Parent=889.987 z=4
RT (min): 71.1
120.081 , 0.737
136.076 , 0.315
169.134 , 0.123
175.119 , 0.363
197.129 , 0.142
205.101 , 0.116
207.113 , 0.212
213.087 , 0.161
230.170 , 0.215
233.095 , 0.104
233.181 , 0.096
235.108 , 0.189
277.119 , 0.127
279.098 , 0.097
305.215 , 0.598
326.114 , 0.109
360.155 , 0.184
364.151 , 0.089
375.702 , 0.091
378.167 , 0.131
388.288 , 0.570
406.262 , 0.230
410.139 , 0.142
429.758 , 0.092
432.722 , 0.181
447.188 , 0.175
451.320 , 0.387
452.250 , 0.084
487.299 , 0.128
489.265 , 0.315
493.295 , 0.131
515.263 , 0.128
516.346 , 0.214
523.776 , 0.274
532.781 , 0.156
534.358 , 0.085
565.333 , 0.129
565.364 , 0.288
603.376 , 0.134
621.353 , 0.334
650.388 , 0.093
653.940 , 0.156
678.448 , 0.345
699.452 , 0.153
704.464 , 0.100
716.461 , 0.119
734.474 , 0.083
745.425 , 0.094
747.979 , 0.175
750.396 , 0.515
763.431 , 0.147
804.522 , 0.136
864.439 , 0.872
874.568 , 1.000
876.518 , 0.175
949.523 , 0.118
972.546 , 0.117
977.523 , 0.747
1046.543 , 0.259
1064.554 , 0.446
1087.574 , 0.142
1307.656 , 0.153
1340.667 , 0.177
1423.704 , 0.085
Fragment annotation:
120.081 F immonium
136.076 Y immonium
169.134 internal PV-CO
197.129 internal PV
205.101 internal TM-CO
207.113 internal SF-CO
233.095 internal TM
235.108 internal SF
277.119 internal FE
279.098 internal YD
305.215 tag ion
360.155 internal FET-H2O
364.151 internal SFE
378.167 internal FET
406.262 b1+
410.139 internal MYD
451.320 y1+
493.295 b2+
516.346 internal TK(+304.21)-H2O
534.358 internal TK(+304.21)
565.364 y2+
621.353 b3+
653.940 y6++
678.448 y3+
704.464 y7++
734.474 internal LSTK(+304.21)
747.979 y8++
750.396 b4+
804.522 y9++
864.439 b5+
874.568 y5+
949.523 a6+
977.523 b6+
1046.543 b7-H2O+
1064.554 b7+
1340.667 b9+
1423.704 b10-H2O+
Best hit: (+304.21)-TSQENISFETMYDVLSTK(+304.21)PVLNK(+304.21)
Estimated confidence: 99%
Elemental formula: C140[13C]21H261N31[15N]6O49S
Calculated mass: 3555.9316 Da
From protein: Acid ceramidase (ASAH1, Q13510)
Order taken from the database: F8-E9, T10-V14, P19-V20

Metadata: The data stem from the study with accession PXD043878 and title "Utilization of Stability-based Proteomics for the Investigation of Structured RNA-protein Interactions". Origin (species): Homo sapiens. Experimental condition: strain: LNCaP; material: nuclear lysate. Cleaved with trypsin. Instrument and fragmentation method: Orbitrap Exploris 480, HCD.